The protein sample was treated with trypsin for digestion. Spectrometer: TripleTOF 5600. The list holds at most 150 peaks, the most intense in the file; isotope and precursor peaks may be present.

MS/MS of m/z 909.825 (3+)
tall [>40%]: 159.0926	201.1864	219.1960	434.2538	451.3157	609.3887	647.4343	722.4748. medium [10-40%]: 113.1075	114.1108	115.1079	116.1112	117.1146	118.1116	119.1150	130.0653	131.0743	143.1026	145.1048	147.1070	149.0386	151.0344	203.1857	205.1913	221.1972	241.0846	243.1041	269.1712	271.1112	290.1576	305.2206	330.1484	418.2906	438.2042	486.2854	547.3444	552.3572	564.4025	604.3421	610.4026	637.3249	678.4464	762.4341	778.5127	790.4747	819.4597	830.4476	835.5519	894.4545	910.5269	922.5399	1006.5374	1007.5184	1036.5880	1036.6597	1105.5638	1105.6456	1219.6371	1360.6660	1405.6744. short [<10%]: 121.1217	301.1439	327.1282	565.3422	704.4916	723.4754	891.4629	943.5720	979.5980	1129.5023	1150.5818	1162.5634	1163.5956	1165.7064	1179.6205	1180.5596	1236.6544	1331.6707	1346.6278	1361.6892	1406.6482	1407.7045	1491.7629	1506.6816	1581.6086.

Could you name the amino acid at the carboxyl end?
Lysine, written K.

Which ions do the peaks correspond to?
113.1075 [tag reporter] | 114.1108 [tag reporter] | 115.1079 [tag reporter] | 116.1112 [tag reporter] | 117.1146 [tag reporter] | 118.1116 [tag reporter] | 119.1150 [tag reporter] | 121.1217 [tag reporter] | 159.0926 [imm W] | 434.2538 [b1] | 451.3157 [y1] | 547.3444 [b2] | 552.3572 [y2] | 609.3887 [y3] | 722.4748 [y4] | 723.4754 [y4 M+1] | 835.5519 [y5] | 979.5980 [y7] | 1105.5638 [b7] | 1219.6371 [b9] | 1405.6744 [b10]

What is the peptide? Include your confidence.
[iTRAQ8plex]-EIGWTDVGGWTGQGGSILGTK[iTRAQ8plex], 99%

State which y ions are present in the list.
y1, y2, y3, y4, y5 and y7.

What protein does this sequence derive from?
ATP-dependent 6-phosphofructokinase, platelet type (PFKP, Q01813), residues 460 to 480.